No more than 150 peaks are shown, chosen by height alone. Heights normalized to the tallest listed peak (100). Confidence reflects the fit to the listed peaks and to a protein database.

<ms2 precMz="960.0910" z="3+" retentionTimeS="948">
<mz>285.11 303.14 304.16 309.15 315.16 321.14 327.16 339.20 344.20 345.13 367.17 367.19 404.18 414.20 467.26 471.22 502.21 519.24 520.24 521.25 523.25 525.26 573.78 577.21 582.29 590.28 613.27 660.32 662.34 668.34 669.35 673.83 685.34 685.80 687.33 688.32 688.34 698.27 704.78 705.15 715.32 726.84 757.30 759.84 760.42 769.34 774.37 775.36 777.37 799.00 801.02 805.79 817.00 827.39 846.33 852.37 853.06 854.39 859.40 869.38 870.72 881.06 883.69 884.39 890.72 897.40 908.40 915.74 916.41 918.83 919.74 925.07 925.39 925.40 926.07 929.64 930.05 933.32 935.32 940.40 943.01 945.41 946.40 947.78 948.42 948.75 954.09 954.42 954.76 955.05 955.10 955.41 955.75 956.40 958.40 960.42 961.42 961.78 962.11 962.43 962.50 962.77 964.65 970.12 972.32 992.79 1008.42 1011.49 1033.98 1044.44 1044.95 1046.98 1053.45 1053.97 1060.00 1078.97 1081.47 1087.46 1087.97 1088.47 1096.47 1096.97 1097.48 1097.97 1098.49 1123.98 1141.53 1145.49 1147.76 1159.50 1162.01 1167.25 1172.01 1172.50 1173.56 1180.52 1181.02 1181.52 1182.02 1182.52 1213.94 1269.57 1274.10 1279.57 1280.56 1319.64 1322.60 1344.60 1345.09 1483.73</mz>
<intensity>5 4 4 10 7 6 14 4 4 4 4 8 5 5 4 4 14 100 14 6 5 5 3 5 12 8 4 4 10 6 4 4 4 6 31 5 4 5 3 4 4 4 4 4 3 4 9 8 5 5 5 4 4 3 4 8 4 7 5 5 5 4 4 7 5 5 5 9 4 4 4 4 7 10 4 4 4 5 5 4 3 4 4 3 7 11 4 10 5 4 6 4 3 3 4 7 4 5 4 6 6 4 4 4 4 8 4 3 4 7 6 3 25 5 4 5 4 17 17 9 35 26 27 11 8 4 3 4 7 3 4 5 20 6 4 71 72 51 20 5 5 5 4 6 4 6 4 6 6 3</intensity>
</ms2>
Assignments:
315.16  b_4
321.14  y_3
404.18  y_4-H2O
414.20  int PTQS
471.22  int PTNSA
502.21  y_5-NH3
519.24  y_5
520.24  y_5 isotope
523.25  b_6-H2O
582.29  int PAPTQS
590.28  y_6
687.33  y_7
688.34  y_7 isotope
774.37  y_8
827.39  y_9-H2O
852.37  b_17++
925.40  y_19-H2O++
945.41  b_19++
954.09  parent-H2O+++
954.42  parent-NH3+++
954.76  parent-NH3+++ isotope
955.10  parent-NH3+++ 2nd isotope
1008.42  b_21-H2O++
1011.49  b_11
1044.44  b_22-NH3++
1044.95  b_22-NH3++ isotope
1087.46  y_12-NH3
1088.47  y_12-NH3 isotope
1096.47  b_23++
1096.97  b_23++ isotope
1097.48  b_23++ 2nd isotope
1097.97  b_23++ 3rd isotope
1172.01  b_25-NH3++
1180.52  b_25++
1181.02  b_25++ isotope
1181.52  b_25++ 2nd isotope
1182.02  b_25++ 3rd isotope
1269.57  b_13
1279.57  b_27++
Match: GVGTPEPTNSAEEPEHAAN[Deamidated]GSASPAPTQSS [0.60]; or GVGTPEPTN[Deamidated]SAEEPEHAANGSASPAPTQSS [0.20]; or another sequence or form [0.20]
Same sequence; the site is what is uncertain.
Observed mass: 2877.251 Da

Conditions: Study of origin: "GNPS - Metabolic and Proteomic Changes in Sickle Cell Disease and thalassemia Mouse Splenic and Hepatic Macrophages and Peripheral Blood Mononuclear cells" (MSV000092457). Sample species: Mus musculus. The study asks how macrophage metabolism and proteome are reprogrammed in two mouse models of beta-globin disorders: Berkeley sickle cell mice (Berk-ss) and beta-thalassemia mice (Hbbth3/+). Both are compared with background C57BL6/J mice. Spleen macrophages, liver macrophages and peripheral blood mononuclear cells were profiled by metabolomics and proteomics. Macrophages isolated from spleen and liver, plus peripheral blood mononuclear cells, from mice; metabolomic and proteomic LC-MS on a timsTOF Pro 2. Conditions of this sample: material: spleen macrophages; health: beta-thalassemia; genotype: Hbbth3/+ (heterozygous beta1/beta2 globin deletion). Enzyme used for proteolysis: trypsin. What were the spectra measured on? timsTOF Pro 2.